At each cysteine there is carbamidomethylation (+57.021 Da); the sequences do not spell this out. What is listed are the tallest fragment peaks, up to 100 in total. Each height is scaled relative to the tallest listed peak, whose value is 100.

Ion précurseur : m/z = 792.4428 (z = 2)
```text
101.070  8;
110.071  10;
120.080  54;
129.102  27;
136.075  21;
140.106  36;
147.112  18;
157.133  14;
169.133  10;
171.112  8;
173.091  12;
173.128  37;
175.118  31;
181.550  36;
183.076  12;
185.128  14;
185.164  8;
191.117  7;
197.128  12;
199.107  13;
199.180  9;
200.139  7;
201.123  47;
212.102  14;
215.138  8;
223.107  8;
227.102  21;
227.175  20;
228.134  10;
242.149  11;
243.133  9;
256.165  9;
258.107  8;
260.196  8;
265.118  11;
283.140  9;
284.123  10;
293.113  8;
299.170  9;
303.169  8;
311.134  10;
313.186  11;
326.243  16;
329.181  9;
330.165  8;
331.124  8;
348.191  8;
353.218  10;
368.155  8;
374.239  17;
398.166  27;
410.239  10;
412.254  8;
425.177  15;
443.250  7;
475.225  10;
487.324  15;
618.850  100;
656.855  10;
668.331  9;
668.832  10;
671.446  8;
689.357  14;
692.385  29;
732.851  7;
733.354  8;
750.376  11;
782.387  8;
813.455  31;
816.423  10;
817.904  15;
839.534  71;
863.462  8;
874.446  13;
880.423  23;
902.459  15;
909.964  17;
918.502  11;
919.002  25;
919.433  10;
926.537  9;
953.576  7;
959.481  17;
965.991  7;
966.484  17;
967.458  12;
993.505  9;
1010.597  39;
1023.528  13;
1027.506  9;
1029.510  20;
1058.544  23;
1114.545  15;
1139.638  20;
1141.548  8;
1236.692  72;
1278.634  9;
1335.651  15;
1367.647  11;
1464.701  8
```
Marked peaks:
* 120.080 = immonium F
* 129.102 = y1-H2O
* 147.112 = y1
* 173.128 = a2
* 201.123 = b2
* 260.196 = y2
* 283.140 = int(NPA)
* 284.123 = int(PEG)
* 348.191 = b3
* 353.218 = int(PAK[+56.0262])
* 374.239 = y3
* 398.166 = int(PEGN)
* 412.254 = int(K[+56.0262]IN)
* 487.324 = y4
* 618.850 = y11++
* 671.446 = y5
* 692.385 = y12++
* 839.534 = y7
* 953.576 = y8
* 1010.597 = y9
* 1139.638 = y10
* 1236.692 = y11
Suggested sequence: SLFPEGNPAK[+56.0262]INLK
Estimated confidence: strong
Mods: propionylation on K10
Chemical formula: C73H118N18O21
Calculated monoisotopic mass: 1582.8719 Da
Precursor mass error: -0.5 ppm
Share of listed intensity explained: 39%
Bonds covered: 11 of 13
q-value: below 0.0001
From protein: Unconventional myosin-Ib (MYO1B, O43795)
Position in protein: 552-565
Residues whose order the peaks leave open: S1-L2, P8-A9

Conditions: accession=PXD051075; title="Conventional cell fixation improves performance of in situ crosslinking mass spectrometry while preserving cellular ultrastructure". Species listed for the study: Escherichia coli and Homo sapiens. The study tests whether pre-fixing cells with 4% formaldehyde, optionally followed by Triton X-100 permeabilization, preserves cell structure and improves in situ protein labeling and crosslinking for crosslinking mass spectrometry. These runs are monovalent NHS-ester labeling experiments in A549 lung carcinoma cells, comparing live cells with formaldehyde-fixed and fixed plus permeabilized cells, to measure the percent of the proteome labeled. The sample: strain: A549; material: cells; treatment: 4% formaldehyde fixation; dose: 1 mM labeling reagent; time: 30 min labeling; medium: Ham's F-12K with 10% FBS. Proteins were proteolysed with trypsin. Which instrument and fragmentation? Orbitrap Eclipse and HCD.